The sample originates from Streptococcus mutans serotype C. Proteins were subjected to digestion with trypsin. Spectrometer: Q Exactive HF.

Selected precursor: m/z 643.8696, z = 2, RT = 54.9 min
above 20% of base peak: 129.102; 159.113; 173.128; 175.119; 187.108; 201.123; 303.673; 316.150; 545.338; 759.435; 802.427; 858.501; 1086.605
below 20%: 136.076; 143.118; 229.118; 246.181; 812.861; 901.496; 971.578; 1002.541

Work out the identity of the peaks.
173.128 a(2)+, 175.119 y(1)+, 201.123 b(2)+, 229.118 internal ID, 316.150 b(3)+, 545.338 y(4)+, 759.435 y(6)+, 858.501 y(7)+, 971.578 y(8)+, 1086.605 y(9)+

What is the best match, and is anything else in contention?
SIDLVVDKIER
Confidence: 0.99
Runners-up: none in contention

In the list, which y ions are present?
y1, y4, y6, y7, y8 and y9.

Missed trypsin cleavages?
Count: 1. Location: after K8.